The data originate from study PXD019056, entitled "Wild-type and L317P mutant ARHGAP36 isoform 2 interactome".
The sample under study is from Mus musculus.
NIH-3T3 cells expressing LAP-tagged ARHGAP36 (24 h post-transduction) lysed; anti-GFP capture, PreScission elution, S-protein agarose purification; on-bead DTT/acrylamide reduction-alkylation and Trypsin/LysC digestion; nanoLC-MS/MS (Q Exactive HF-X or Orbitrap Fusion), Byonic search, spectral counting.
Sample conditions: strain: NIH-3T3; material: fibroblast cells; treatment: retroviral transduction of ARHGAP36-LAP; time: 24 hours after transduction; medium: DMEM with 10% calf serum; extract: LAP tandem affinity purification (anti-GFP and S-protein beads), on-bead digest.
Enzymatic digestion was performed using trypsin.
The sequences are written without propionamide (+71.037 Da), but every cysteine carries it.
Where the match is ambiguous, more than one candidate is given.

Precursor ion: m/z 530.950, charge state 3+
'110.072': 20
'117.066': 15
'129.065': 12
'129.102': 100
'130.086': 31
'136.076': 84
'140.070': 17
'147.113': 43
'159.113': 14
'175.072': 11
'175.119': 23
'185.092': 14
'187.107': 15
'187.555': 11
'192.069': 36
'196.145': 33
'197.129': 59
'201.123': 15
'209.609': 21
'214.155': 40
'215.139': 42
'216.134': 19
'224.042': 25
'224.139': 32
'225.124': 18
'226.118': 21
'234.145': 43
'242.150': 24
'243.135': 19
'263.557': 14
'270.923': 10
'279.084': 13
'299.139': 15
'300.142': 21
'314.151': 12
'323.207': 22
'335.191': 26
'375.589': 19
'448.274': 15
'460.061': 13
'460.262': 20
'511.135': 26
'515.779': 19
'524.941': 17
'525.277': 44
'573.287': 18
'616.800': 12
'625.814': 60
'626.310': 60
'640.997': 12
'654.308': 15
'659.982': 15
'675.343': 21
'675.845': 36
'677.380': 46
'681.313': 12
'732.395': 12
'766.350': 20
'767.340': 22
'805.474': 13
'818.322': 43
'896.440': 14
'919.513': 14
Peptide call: QLVSDENKTQLTSK, very strong
Mods: none
Explained intensity: 49%
Taxon: Mus musculus
Precursor neutral mass: 1589.828 Da
Fragment matches: {"y1-H2O": 129.102, "y1-NH3": 130.086, "y1": 147.113, "a2": 214.155, "y2-H2O": 216.134, "b2-H2O": 224.139, "b2-NH3": 225.124, "y2": 234.145, "b2": 242.150, "b3-H2O": 323.207, "y3": 335.191, "y4": 448.274, "y8 2+": 460.262, "y9-H2O 2+": 515.779, "precursor-H2O 3+": 524.941, "precursor-NH3 3+": 525.277, "y10-H2O 2+": 573.287, "y11-H2O 2+": 616.800, "y11 2+": 625.814, "y11 2+ 13C": 626.310, "b6-H2O": 654.308, "y12 2+": 675.343, "y6": 677.380, "y7": 805.474, "b8-H2O": 896.440, "y8": 919.513}